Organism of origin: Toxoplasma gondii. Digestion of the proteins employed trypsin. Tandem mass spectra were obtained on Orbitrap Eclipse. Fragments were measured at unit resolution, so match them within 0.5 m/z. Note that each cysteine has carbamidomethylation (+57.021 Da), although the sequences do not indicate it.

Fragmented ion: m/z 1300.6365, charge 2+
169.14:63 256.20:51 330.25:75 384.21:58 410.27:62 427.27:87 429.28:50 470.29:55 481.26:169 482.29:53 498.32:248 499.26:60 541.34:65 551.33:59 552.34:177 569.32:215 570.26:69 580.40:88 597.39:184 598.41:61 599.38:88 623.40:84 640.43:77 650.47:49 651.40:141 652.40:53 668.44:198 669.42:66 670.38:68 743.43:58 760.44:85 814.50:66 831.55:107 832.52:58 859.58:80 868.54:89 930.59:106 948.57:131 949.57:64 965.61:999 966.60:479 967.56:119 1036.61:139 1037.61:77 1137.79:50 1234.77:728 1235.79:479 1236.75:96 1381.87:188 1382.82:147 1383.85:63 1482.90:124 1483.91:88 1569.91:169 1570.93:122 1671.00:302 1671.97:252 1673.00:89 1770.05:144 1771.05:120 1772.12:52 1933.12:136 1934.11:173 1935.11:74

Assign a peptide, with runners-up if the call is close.
  APASGNAVYVTSTFPTAPPTASYSSR (0.99)

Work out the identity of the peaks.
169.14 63 b2
256.20 51 ?
330.25 75 ?
384.21 58 b5
410.27 62 ?
427.27 87 ?
429.28 50 ?
470.29 55 a6
481.26 169 b6-NH3
482.29 53 b6-NH3+i
498.32 248 b6
499.26 60 b6+i
541.34 65 a7
551.33 59 b7-H2O
552.34 177 b7-NH3
569.32 215 b7
570.26 69 b7+i
580.40 88 ?
597.39 184 ?
598.41 61 ?
599.38 88 y5
623.40 84 ?
640.43 77 a8
650.47 49 b8-H2O
651.40 141 b8-NH3
652.40 53 ?
668.44 198 b8
669.42 66 b8+i
670.38 68 y6
743.43 58 ?
760.44 85 ?
814.50 66 b9-NH3
831.55 107 b9
832.52 58 b9+i
859.58 80 ?
868.54 89 y8
930.59 106 b10
948.57 131 y9-NH3
949.57 64 y9-NH3+i
965.61 999 y9
966.60 479 y9+i
967.56 119 ?
1036.61 139 y10
1037.61 77 y10+i
1137.79 50 ?
1234.77 728 y12
1235.79 479 y12+i
1236.75 96 ?
1381.87 188 y13
1382.82 147 y13+i
1383.85 63 ?
1482.90 124 y14
1483.91 88 y14+i
1569.91 169 y15
1570.93 122 y15+i
1671.00 302 y16
1671.97 252 y16+i
1673.00 89 ?
1770.05 144 y17
1771.05 120 y17+i
1772.12 52 ?
1933.12 136 y18
1934.11 173 y18+i
1935.11 74 ?

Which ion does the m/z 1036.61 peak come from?
Assignment for m/z 1036.61: y10, i.e. the last 10 residues (APPTASYSSR), charge 1+.